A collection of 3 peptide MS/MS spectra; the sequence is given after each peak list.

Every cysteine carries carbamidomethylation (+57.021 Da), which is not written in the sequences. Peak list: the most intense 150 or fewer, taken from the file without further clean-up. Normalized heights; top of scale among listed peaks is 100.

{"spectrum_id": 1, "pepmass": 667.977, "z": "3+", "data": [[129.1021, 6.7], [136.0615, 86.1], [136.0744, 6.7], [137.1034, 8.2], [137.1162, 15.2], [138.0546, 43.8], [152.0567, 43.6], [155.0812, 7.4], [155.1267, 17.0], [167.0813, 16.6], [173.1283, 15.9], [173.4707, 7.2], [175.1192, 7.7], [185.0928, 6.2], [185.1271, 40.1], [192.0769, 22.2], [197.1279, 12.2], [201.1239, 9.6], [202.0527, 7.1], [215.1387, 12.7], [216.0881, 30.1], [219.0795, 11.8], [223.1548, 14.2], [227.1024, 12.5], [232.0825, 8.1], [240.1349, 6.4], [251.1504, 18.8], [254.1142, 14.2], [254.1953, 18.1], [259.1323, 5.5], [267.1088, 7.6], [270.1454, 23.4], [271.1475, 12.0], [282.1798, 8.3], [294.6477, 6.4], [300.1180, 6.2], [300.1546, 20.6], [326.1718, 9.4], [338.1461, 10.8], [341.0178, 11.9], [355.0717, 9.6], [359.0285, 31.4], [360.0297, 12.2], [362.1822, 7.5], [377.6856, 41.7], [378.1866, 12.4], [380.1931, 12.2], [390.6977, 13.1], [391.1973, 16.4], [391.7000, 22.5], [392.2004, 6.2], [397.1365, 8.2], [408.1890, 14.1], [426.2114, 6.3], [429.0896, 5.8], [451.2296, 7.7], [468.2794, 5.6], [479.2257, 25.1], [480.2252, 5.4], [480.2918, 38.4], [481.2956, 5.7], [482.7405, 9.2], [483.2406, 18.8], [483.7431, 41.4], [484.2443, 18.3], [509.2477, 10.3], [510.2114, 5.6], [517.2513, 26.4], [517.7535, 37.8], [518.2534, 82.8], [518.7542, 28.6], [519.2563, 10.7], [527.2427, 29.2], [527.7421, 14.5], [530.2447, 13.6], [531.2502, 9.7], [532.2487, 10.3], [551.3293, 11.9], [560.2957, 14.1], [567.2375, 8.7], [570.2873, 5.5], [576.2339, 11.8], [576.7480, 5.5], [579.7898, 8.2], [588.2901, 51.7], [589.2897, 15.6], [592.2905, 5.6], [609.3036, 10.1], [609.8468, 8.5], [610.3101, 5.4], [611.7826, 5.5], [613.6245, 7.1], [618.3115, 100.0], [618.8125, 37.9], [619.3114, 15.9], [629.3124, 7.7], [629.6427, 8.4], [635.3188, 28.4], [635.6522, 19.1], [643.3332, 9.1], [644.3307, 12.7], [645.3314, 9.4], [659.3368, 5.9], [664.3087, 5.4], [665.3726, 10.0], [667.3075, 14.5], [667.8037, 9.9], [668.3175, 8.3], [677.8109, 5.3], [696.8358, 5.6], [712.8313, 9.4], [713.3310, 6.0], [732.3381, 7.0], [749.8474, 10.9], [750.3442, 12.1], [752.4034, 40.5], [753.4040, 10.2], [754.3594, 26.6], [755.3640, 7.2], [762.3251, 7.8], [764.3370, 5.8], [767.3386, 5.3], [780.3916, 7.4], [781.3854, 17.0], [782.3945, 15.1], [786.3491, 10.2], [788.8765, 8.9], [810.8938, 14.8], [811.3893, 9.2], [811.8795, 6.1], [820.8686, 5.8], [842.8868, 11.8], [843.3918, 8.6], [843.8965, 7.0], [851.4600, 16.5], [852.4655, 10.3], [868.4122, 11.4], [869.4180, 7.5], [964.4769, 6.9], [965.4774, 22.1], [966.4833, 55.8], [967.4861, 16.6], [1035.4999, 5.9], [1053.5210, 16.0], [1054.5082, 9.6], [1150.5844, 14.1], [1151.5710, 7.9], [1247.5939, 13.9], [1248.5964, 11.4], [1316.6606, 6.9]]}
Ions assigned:
137.1162: y1-H2O
155.1267: y1
223.1548: a2
251.1504: b2
254.1953: y2
259.1323: b4^2
294.6477: b5^2
300.1180: internal PSD
326.1718: internal PEV
338.1461: internal EHA
362.1822: b3-H2O
377.6856: b7-H3PO4^2
378.1866: b7-H3PO4^2 isotope
380.1931: b3
426.2114: b8-H3PO4^2
451.2296: internal LEHA
480.2918: y4
481.2956: y4 isotope
517.2513: b4
527.2427: b10-H3PO4^2
527.7421: b10-H3PO4^2 isotope
551.3293: y5
560.2957: a5
576.2339: b10^2
588.2901: b5
589.2897: b5 isotope
635.3188: parent-H3PO4^3
635.6522: parent-H3PO4^3 isotope
665.3726: y6
712.8313: b14-H3PO4^2
713.3310: b14-H3PO4^2 isotope
752.4034: y7
753.4040: y7 isotope
754.3594: b7-H3PO4
755.3640: b7-H3PO4 isotope
811.8795: y15^2
1053.5210: y10
1054.5082: y10 isotope
1150.5844: y11
1151.5710: y11 isotope
1316.6606: y13-H3PO4
Peptide matches:
- HLEHAPS(+79.97)PSDVSNAPEVK(+8.01) - 99%
Protein: Lysine-specific demethylase 3A (KDM3A, Q9Y4C1)
Protein positions: 439-456

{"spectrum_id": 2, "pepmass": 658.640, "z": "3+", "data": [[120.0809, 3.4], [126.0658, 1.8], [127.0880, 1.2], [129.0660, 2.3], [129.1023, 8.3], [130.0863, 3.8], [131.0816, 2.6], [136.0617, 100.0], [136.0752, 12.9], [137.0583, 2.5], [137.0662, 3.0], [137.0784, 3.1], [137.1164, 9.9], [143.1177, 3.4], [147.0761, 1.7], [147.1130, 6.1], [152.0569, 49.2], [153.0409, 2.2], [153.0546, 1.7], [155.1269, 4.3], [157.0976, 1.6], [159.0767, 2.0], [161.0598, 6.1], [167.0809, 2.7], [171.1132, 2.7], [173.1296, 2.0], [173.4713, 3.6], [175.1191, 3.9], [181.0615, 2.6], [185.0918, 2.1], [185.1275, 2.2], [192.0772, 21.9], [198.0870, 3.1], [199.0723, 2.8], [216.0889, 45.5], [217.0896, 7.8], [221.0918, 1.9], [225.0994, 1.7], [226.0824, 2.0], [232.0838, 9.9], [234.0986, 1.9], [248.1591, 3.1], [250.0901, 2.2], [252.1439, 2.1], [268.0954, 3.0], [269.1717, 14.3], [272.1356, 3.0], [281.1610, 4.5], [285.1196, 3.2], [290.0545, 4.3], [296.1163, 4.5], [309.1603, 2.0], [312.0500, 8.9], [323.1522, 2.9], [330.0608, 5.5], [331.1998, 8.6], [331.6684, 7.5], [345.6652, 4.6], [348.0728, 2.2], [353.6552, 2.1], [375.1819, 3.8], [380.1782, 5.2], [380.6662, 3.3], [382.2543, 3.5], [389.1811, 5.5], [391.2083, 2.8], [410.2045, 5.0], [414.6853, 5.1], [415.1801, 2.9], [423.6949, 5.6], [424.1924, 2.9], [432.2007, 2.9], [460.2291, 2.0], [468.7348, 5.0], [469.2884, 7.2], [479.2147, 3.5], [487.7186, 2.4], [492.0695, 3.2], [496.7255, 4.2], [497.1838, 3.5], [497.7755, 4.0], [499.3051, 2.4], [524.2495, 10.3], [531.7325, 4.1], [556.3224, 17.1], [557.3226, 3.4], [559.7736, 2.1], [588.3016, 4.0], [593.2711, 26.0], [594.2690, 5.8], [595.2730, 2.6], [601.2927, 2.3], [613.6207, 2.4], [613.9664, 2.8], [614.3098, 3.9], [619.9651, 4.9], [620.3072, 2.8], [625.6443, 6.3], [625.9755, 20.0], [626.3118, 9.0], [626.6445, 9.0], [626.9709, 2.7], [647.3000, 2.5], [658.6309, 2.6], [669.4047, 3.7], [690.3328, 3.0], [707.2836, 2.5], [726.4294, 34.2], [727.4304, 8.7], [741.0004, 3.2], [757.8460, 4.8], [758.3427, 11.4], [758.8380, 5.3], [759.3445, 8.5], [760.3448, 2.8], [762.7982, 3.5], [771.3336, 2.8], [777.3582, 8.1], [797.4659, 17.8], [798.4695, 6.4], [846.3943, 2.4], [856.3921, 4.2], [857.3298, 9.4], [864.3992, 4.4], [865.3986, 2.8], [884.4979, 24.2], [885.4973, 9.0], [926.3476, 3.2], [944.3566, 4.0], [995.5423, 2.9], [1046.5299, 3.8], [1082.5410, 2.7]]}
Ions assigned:
137.1164: y1-H2O
155.1269: y1
252.1439: y2-NH3
269.1717: y2
281.1610: b2
345.6652: b6-H3PO4^2
382.2543: y3
389.1811: b7-H3PO4^2
410.2045: b3
469.2884: y4
496.7255: b9-H3PO4^2
497.7755: y10-H2O^2
524.2495: b4
556.3224: y5
557.3226: y5 isotope
593.2711: b5-H3PO4
594.2690: b5-H3PO4 isotope
595.2730: b5-H3PO4 2nd isotope
669.4047: y6
726.4294: y7
727.4304: y7 isotope
777.3582: b7-H3PO4
797.4659: y8
798.4695: y8 isotope
857.3298: b7-H2O
884.4979: y9
885.4973: y9 isotope
944.3566: b8-H2O
Peptide matches:
- NR(+10.01)ENS(+79.97)PSSQSAGLSSINK(+8.01) - 99%
Protein: Zinc finger protein 106 (ZNF106, Q9H2Y7)
Protein positions: 1275-1292

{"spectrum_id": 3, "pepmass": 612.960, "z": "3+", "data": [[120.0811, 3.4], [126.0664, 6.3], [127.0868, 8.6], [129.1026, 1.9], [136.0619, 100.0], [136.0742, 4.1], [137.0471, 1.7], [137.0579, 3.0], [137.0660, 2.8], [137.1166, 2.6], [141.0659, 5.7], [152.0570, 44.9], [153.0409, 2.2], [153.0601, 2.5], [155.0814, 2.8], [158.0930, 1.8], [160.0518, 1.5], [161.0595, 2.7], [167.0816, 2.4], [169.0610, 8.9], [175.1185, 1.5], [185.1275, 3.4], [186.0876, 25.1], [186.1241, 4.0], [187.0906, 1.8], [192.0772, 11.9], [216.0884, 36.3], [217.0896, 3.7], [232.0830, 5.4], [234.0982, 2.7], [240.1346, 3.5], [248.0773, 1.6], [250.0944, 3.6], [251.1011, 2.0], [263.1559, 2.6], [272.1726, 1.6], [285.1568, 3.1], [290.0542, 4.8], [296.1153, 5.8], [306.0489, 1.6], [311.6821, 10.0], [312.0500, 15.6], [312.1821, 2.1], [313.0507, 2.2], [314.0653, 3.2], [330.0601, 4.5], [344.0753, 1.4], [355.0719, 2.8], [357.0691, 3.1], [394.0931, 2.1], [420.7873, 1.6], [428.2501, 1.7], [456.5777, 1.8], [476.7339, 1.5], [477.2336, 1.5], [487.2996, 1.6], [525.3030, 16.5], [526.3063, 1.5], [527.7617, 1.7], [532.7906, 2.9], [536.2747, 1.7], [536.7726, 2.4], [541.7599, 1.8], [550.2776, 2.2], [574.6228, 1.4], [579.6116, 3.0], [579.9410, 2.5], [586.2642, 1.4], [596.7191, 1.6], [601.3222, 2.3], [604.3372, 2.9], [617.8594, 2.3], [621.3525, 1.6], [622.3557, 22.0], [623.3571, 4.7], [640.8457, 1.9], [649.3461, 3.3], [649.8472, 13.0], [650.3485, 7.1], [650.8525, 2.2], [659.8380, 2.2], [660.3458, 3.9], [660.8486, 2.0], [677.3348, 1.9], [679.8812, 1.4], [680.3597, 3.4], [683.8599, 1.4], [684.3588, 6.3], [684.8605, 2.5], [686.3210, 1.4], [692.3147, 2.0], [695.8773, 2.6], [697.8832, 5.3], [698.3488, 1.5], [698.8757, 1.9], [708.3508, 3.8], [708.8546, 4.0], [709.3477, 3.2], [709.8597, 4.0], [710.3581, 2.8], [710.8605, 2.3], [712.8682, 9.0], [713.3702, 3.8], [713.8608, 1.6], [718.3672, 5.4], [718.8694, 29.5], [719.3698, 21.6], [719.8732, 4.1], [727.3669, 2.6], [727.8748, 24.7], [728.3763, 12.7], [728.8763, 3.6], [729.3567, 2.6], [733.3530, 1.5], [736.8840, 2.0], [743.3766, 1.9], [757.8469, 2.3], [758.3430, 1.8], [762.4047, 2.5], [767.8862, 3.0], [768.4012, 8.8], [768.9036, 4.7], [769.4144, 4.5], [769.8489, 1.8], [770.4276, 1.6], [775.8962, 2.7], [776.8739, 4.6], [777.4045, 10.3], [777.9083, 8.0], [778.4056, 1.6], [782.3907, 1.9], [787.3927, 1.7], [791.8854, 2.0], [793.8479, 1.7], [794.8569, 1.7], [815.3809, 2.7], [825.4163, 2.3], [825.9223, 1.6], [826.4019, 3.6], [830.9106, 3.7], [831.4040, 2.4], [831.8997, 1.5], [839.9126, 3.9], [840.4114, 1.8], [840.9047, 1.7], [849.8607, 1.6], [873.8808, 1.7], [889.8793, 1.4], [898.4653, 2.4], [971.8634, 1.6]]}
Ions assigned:
120.0811: immonium F
158.0930: a2
169.0610: b2-NH3
185.1275: y1
186.0876: b2
187.0906: b2 isotope
263.1559: y5^2
285.1568: b3
311.6821: y6^2
312.1821: y6^2 isotope
428.2501: y4
525.3030: y5
526.3063: y5 isotope
532.7906: y9^2
601.3222: y10^2
622.3557: y6
623.3571: y6 isotope
640.8457: y11-H2O^2
649.8472: y11^2
650.3485: y11^2 isotope
650.8525: y11^2 2nd isotope
677.3348: internal PHR(+10.01)EF
684.3588: y12-H3PO4^2
684.8605: y12-H3PO4^2 isotope
727.8748: y13-H3PO4^2
728.3763: y13-H3PO4^2 isotope
728.8763: y13-H3PO4^2 2nd isotope
733.3530: y12^2
777.4045: y14-H3PO4^2
777.9083: y14-H3PO4^2 isotope
778.4056: y14-H3PO4^2 2nd isotope
826.4019: y14^2
898.4653: y8
Peptide matches:
- ANVSS(+79.97)PHR(+10.01)EFPPATAR(+10.01) - 98%
Protein: Proteasome inhibitor PI31 subunit (PSMF1, Q92530)
Protein positions: 149-164

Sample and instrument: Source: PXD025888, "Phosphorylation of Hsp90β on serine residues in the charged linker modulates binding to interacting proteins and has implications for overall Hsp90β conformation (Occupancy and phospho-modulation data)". The sample analysed here came from Homo sapiens. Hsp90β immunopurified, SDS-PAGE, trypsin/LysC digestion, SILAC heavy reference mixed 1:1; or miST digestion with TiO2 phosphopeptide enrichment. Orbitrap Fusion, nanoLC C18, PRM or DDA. For these measurements the instrument was Orbitrap Fusion.